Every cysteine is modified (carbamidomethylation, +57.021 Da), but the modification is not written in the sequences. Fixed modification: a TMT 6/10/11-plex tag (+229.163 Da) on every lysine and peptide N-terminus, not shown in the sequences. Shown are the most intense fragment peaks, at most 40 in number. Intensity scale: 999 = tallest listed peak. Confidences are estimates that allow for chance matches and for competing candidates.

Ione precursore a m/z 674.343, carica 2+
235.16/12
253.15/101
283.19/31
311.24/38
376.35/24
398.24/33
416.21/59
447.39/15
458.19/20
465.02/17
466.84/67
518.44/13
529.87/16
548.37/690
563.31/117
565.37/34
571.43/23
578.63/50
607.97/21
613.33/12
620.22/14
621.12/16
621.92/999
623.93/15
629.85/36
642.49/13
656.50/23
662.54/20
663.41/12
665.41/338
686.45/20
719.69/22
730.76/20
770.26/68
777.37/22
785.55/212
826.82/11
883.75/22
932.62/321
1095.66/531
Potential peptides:
1. NNIDVFYFS | very high, 99%
Chemical formula: C61[13C]4H91N12[15N]O18
Monoisotopic mass: 1346.6710 Da
Intensity explained: 44%
Bonds covered: 6 of 8
Precursor neutral mass: 1346.671 Da
Termini: one end was not made by the enzyme
Residues the ladder does not order: N1-N2, F8-S9
Identified fragments: y2 = 253.15; y3 = 416.21; y4 = 563.31; y6 = 777.37; b2 = 458.19; b3 = 571.43; b4 = 686.45; b5 = 785.55; b6 = 932.62; b7 = 1095.66; y3-H2O = 398.24; precursor-H2O^2 = 665.41

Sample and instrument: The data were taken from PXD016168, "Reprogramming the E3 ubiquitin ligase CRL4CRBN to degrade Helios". Sample origin: Homo sapiens. The sample: run type: fraction series; strain: Jurkat; material: cells; health: T-cell acute lymphoblastic leukemia cell line; time: 4 hours; tmt channels: vehicle (DMSO) x3, ALV1 1 µM, ALV2 1 µM; fraction: 12. Proteins were proteolysed with trypsin. Note that the data were acquired on Orbitrap Fusion Lumos with CID fragmentation. Fragment masses are of low resolution, good to about 0.5 m/z.